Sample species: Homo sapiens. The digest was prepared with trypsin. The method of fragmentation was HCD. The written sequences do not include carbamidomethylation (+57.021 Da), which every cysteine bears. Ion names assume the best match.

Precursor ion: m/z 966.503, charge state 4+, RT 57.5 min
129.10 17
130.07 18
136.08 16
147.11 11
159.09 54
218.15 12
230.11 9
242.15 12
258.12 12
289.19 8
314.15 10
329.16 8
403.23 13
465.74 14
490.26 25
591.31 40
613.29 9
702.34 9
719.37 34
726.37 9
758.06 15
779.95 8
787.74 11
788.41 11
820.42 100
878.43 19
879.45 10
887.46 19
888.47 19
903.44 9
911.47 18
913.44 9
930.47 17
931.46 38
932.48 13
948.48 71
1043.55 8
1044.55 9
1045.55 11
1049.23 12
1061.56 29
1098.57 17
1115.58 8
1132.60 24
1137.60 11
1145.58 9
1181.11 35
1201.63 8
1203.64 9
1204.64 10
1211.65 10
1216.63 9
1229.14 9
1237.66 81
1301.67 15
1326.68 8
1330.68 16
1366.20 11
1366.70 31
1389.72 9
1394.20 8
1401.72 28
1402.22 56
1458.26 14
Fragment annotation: y1 +K 147.11, y2 +A 218.15, y3 +A 289.19, y4 +N 403.23, y5 +S 490.26, y6 +T 591.31, y7 +Q 719.37, y8 +T 820.42, y9 +Q 948.48, y10 +L 1061.56, y11 +A 1132.60, y12 +A 1203.64, y13 +W 1389.72, y22^2+ 1201.63, y24^2+ +SY 1326.68, b10 1098.57, b11 +I 1211.65, b16^2+ 903.44, b20^2+ 1145.58, b21^2+ +A 1181.11, b21^3+ 787.74, b23^2+ +IW 1330.68, b23^3+ 887.46, b24^2+ +A 1366.20, b25^2+ +A 1401.72, b26^2+ +L 1458.26, y1-H2O 129.10, y7-NH3 702.34, y9-H2O 930.47, y9-NH3 931.46, y9-H2O^2+ 465.74, y10-H2O 1043.55, y10-NH3 1044.55, y11-NH3 1115.58, b3-H2O 314.15, b22-NH3^2+ 1229.14, internal TQ 230.11, internal QI 242.15, internal WA 258.12, internal WAA 329.16, imm. Y 136.08, imm. W 159.09, y12 isotope 1204.64, b24^2+ isotope 1366.70, b25^2+ isotope 1402.22
Peptide: ISMINNPAKEISYENTQISRAIWAALQTQTSNAAK
Conf.: 0.99
Mods: none; Monoisotopic mass: 3861.9683 Da; Bond coverage: 19 of 34; Protein match: UDP-glucose:glycoprotein glucosyltransferase 1 (UGGT1, Q9NYU2); Protein positions: 793-827